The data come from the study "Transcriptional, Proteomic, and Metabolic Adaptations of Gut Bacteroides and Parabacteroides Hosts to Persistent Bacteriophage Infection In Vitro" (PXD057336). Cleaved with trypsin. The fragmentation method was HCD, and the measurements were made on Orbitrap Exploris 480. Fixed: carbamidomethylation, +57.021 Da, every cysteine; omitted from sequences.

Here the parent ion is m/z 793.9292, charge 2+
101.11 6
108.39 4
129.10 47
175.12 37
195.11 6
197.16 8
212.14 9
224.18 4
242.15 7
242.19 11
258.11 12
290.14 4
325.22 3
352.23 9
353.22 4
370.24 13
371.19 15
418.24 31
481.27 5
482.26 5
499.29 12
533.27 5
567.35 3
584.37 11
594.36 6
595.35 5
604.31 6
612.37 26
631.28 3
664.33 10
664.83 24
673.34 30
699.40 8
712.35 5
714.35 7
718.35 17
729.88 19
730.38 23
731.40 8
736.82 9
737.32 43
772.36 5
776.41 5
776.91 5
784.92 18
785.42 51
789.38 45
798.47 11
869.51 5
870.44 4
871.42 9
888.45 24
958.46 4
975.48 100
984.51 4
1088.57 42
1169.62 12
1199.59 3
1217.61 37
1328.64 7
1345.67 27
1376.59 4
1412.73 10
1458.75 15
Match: KLQEISVANADKDR (confidence 0.99)
Monoisotopic mass: 1585.8424 Da
Explained intensity: 81%
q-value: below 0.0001
Precursor neutral mass: 1585.844 Da
Residues the ladder does not order: none
Matched peaks: a1 (101.11); y1 (175.12); b2-H2O (224.18); internal-LQ (242.15); b2 (242.19); internal-QE (258.11); y2 (290.14); b3-H2O (352.23); b3 (370.24); internal-LQE (371.19); y3 (418.24); b4-H2O (481.27); b4-NH3 (482.26); b4 (499.29); y4 (533.27); a5 (584.37); b5-H2O (594.36); y5 (604.31); b5 (612.37); y12-H2O²⁺ (664.33); y12-NH3²⁺ (664.83); y12²⁺ (673.34); b6 (699.40); y6 (718.35); y13²⁺ (729.88); y13²⁺ isotope (730.38); y7-NH3 (772.36); precursor-H2O²⁺ (784.92); precursor-NH3²⁺ (785.42); y7 (789.38); b7 (798.47); b8 (869.51); y8-H2O (870.44); y8-NH3 (871.42); y8 (888.45); y9-NH3 (958.46); y9 (975.48); y10 (1088.57); b11 (1169.62); y11-H2O (1199.59); y11 (1217.61); y12-NH3 (1328.64); y12 (1345.67); b13 (1412.73); y13 (1458.75)